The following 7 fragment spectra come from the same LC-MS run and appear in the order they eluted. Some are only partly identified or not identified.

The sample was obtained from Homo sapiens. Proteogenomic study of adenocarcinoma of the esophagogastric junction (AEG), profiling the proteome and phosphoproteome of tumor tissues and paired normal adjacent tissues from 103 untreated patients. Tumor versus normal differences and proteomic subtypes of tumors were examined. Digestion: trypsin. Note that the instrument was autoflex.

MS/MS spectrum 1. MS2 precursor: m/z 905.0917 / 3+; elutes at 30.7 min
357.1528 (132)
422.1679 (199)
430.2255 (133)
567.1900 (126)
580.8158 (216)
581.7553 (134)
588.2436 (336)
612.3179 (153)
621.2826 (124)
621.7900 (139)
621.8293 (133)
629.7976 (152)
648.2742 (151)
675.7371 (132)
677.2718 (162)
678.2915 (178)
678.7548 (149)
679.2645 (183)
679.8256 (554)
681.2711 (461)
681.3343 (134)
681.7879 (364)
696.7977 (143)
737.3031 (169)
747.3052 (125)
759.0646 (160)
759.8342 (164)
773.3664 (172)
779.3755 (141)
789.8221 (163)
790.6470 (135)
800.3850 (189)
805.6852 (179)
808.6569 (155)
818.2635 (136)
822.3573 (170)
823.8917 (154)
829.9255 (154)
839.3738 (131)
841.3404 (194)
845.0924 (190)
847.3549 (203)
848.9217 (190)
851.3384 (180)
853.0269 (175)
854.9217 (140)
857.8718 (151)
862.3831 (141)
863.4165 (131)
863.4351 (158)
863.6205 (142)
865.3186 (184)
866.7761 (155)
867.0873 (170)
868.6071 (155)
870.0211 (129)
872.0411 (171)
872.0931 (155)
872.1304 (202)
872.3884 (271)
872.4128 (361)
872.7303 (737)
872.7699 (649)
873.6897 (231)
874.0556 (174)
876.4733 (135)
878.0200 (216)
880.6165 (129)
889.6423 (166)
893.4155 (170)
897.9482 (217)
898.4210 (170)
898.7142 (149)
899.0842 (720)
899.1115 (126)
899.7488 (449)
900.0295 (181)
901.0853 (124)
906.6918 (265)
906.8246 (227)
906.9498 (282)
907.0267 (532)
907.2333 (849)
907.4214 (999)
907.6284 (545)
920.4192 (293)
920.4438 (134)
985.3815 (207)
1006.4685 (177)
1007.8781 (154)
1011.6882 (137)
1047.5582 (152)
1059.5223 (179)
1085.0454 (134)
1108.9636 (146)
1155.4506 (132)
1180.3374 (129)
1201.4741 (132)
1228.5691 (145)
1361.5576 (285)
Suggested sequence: EKGPTTGEGALDLSDVHS(+79.97)PPKSPEGK
Chance of being right: 50%
Other possibilities: EKGPTTGEGALDLSDVHSPPKS(+79.97)PEGK - 35%
These differ only in where the modification sits.
Assigned peaks (first sequence):
ion	m/z
y4	430.23
y11^2+	621.79
y14^2+	779.38
b8	800.39
b9-18	839.37
y16^2+	893.42
p-18^3+	899.08
y17-17^2+	920.42
y9	1006.47
y24^2+	1228.57

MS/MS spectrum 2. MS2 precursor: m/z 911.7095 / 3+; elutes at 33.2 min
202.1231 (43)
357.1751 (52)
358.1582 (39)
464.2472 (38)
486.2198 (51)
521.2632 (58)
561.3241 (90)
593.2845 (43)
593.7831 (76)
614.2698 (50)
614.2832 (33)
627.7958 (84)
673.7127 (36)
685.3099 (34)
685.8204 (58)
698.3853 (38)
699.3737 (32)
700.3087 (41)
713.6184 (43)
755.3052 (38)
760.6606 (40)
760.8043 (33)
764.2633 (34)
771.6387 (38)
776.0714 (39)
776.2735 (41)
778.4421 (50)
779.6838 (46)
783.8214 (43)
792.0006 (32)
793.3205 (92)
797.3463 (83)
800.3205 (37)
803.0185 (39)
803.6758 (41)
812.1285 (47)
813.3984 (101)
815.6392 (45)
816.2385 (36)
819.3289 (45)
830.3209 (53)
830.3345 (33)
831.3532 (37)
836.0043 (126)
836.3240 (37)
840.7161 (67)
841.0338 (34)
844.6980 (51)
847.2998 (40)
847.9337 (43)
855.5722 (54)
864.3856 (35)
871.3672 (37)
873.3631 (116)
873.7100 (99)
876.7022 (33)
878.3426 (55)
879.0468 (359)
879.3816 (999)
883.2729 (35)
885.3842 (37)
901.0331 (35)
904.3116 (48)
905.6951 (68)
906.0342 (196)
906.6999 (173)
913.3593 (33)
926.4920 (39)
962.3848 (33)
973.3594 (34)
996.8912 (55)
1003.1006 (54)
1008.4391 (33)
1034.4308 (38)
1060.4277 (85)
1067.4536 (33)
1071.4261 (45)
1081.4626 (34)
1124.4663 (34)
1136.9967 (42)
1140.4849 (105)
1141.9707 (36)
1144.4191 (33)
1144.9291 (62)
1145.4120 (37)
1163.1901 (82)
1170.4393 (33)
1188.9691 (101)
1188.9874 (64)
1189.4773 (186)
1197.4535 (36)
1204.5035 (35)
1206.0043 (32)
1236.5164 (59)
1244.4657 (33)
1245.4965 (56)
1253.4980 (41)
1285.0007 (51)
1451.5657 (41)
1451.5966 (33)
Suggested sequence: DLQEQQEHEEDS(+79.97)GSDLDHDLSVK
Chance of being right: 70%
Other possibilities: DLQEQQEHEEDSGS(+79.97)DLDHDLSVK - 30%
These differ only in where the modification sits.
Assigned peaks (first sequence):
ion	m/z
b3	357.18
b4	486.22
y9^2+	521.26
y5	561.32
y11^2+	593.28
b5	614.28
y12-98^2+	627.80
y13-98^2+	685.31
y6	698.39
y7	813.40
b7	871.37
y22^3+	873.36
p-98^3+	879.05
p-98^3+ iso1	879.38
b15^2+	904.31
p-18^3+	905.70
p-17^3+	906.03
y8	926.49
b8	1008.44
y18^2+	1060.43
y19^2+	1124.47
b19^2+	1144.42
b19^2+ iso1	1144.93
y20^2+	1188.97
y20^2+ iso1	1189.48
b21^2+	1244.47
b22-18^2+	1285.00

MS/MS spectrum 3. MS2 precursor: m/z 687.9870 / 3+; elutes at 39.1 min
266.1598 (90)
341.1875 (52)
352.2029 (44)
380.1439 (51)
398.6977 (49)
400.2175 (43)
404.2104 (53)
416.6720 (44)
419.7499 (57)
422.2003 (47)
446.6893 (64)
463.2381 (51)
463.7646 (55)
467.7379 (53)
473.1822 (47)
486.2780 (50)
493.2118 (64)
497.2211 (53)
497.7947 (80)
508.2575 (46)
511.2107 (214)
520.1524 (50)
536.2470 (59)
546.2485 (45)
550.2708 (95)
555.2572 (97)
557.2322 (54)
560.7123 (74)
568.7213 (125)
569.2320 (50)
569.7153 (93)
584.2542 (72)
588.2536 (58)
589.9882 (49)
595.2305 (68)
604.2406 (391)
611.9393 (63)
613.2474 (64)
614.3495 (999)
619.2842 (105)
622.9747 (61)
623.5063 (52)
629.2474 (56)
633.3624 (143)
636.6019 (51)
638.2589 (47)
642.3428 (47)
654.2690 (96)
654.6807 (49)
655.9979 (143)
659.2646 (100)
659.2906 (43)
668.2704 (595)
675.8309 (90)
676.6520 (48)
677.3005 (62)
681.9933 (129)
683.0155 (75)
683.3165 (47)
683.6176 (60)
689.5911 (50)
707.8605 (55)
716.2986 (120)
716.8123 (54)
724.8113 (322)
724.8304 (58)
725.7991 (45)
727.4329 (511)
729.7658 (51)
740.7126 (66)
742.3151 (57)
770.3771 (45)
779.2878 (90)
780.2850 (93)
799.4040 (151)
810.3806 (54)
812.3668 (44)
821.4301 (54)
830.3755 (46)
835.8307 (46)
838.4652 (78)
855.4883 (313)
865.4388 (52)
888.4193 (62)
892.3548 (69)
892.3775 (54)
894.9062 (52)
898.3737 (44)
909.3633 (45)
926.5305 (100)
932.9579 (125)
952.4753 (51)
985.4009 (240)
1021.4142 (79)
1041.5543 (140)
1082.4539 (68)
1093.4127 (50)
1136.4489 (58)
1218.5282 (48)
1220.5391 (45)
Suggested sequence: SETAPAETAT(+79.97)PAPVEKSPAK
Chance of being right: 30%
Other possibilities: S(+79.97)ETAPAETATPAPVEKSPAK - 20%; SET(+79.97)APAETATPAPVEKSPAK - 5%; anything else - 45%
These differ only in where the modification sits.
Assigned peaks (first sequence):
ion	m/z
y9^2+	463.76
y6-17	642.34
p-18^3+	681.99
y8-17	838.47
y8	855.49
y9	926.53
b11	1136.45

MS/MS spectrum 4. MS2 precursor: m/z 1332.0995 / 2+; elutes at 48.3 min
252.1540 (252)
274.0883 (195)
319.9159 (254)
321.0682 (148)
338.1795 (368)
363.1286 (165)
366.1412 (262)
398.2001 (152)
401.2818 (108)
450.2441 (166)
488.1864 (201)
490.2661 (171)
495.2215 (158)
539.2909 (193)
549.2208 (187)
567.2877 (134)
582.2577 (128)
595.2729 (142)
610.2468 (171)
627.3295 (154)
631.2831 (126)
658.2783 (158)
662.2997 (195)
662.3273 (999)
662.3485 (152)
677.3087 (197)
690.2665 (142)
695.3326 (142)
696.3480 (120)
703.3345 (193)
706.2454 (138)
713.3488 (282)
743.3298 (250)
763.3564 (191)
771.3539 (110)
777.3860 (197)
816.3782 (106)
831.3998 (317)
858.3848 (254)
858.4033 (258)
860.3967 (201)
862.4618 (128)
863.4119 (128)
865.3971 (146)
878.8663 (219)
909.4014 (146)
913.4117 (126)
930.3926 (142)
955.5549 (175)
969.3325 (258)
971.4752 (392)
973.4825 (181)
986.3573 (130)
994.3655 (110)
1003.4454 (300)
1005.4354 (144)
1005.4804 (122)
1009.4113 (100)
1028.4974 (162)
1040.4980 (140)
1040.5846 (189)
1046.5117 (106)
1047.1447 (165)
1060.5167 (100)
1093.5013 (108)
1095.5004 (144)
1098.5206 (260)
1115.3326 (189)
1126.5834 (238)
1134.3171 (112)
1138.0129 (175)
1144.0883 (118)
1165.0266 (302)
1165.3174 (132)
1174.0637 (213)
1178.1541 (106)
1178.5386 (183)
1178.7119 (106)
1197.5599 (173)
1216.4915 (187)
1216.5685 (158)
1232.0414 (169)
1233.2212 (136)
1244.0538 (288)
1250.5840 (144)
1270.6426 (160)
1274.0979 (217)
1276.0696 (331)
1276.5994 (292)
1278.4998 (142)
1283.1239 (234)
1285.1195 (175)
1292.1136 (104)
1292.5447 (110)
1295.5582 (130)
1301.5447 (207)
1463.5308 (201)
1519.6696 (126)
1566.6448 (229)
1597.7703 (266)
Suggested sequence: LSHIDEYISS(+79.97)SPTYQTVPDFQR
Chance of being right: 30%
Other possibilities: LSHIDEYIS(+79.97)SSPTYQTVPDFQR - 25%; LSHIDEYISSS(+79.97)PTYQTVPDFQR - 15%; LSHIDEYISSSPTY(+79.97)QTVPDFQR - 10%; anything else - 20%
These differ only in where the modification sits.
Assigned peaks (first sequence):
ion	m/z
b3	338.18
y3	450.24
y5	662.33
b6	695.33
b7	858.40
b8	971.48
y8-17	973.48
b9-18	1040.50
y20^2+	1232.04
p-98^2+	1283.12

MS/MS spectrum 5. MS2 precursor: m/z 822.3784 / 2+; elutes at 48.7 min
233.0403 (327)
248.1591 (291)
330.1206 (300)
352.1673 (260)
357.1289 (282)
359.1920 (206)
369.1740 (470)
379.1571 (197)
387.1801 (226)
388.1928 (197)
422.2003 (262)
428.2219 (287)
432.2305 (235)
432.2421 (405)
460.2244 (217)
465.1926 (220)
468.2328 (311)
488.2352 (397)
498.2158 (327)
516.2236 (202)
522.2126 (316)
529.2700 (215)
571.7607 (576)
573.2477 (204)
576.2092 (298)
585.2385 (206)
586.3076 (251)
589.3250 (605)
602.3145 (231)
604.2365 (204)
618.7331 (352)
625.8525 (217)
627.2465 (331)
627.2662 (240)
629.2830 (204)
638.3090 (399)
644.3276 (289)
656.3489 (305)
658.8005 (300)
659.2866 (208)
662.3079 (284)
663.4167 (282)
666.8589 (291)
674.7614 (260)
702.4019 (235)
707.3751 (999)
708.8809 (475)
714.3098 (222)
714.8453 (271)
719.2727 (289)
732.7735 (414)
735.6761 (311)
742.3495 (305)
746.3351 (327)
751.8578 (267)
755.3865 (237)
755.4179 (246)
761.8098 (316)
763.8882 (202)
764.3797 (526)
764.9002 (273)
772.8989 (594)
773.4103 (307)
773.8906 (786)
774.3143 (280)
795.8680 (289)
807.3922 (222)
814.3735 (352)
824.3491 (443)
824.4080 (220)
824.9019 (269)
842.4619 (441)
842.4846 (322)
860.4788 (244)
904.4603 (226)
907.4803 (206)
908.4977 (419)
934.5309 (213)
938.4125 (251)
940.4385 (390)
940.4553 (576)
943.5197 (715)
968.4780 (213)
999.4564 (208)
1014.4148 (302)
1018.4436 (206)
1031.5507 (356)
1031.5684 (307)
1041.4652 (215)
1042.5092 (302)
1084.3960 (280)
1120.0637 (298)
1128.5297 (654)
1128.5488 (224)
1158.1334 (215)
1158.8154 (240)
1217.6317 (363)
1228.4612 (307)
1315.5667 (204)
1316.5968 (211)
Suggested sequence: TDLGESTAS(+79.97)LDSIVR
Chance of being right: 85%
Other possibilities: anything else - 15%
Assigned peaks:
ion	m/z
b4-18	369.17
b4	387.18
b5-18	498.22
b5	516.22
b6-18	585.24
y5	589.33
y11^2+	629.28
y6	702.40
y8-98	842.46
y8	940.46
y9-98	943.52
y10	1128.53

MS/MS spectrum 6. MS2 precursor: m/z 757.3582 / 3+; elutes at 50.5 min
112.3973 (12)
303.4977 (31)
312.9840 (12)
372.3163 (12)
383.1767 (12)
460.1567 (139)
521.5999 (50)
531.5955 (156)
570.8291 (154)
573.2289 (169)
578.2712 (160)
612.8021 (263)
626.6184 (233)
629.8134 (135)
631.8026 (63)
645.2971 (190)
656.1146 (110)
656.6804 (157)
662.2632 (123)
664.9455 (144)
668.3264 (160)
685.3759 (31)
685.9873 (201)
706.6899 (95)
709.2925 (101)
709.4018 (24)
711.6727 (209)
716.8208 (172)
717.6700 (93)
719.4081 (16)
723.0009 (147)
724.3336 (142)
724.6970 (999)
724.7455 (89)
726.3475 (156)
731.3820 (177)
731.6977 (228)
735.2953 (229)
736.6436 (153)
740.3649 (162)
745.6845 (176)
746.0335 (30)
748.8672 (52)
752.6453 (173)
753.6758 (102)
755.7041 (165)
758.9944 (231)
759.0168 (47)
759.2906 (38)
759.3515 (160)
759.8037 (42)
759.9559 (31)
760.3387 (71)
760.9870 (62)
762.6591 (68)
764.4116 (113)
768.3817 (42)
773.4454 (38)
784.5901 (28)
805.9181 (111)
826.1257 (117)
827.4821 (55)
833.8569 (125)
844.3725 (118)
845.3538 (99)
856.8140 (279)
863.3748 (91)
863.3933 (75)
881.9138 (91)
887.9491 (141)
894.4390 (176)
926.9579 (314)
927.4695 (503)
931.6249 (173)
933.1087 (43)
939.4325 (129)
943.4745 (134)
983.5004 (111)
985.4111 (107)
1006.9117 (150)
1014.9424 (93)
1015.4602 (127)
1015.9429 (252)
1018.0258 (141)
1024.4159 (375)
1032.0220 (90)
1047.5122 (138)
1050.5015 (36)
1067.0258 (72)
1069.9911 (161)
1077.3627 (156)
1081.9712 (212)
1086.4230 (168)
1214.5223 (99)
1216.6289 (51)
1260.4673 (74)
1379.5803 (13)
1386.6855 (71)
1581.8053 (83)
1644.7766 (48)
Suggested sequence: HS(+79.97)LPFSLPSQMEPRPDVPR
Chance of being right: 90%
Other possibilities: none found
Assigned peaks:
ion	m/z
y10^2+	612.80
b5	662.26
b12-17^2+	709.29
y18^3+	711.67
p-98^3+	724.70
b14^2+	844.37
y16^2+	926.96
y17^2+	983.50

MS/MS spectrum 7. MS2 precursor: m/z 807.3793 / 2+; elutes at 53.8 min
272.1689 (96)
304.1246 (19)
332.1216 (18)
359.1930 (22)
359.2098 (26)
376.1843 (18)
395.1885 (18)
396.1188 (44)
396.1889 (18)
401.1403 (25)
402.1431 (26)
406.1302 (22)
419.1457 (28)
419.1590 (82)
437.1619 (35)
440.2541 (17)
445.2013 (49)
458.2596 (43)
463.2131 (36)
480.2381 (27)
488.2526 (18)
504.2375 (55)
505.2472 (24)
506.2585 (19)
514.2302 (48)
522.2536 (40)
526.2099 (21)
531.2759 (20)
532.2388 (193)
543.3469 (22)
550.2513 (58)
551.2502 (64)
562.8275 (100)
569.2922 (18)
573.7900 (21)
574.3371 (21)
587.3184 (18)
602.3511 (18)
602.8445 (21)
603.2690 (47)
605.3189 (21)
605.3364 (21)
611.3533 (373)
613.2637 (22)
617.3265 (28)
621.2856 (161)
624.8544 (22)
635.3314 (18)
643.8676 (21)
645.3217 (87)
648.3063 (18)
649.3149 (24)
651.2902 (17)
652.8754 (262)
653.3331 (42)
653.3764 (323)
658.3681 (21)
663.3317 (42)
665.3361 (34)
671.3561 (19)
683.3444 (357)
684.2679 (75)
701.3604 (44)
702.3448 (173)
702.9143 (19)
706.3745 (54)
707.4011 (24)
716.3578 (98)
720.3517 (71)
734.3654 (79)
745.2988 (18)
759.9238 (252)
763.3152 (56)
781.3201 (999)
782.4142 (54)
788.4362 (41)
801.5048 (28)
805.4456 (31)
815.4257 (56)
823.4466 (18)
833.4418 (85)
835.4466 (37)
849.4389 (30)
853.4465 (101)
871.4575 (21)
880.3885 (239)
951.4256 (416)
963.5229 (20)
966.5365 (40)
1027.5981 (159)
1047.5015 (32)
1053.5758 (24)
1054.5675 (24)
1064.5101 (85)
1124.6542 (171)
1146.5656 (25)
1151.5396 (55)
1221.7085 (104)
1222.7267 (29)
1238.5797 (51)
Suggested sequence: IDFSSIAVPGTSS(+79.97)PR
Chance of being right: 60%
Other possibilities: IDFSSIAVPGTS(+79.97)SPR - 30%; IDFSSIAVPGT(+79.97)SSPR - 5%
These differ only in where the modification sits.
Assigned peaks (first sequence):
ion	m/z
y2	272.17
int. SSIA	359.19
b3	376.18
int. DFSS	437.16
b4-18	445.20
b4	463.21
a5	522.25
b5-18	532.24
b5	550.25
b6-18	645.32
b6	663.33
y7-98	683.34
y6	684.27
a7	706.37
b7-18	716.36
b7	734.37
y7-18	763.32
y7	781.32
y8-98	782.41
a8	805.45
b8-18	815.43
b8	833.44
y9-98	853.45
y8	880.39
y9	951.43
y10-98	966.54
y10	1064.51
y11	1151.54
y12	1238.58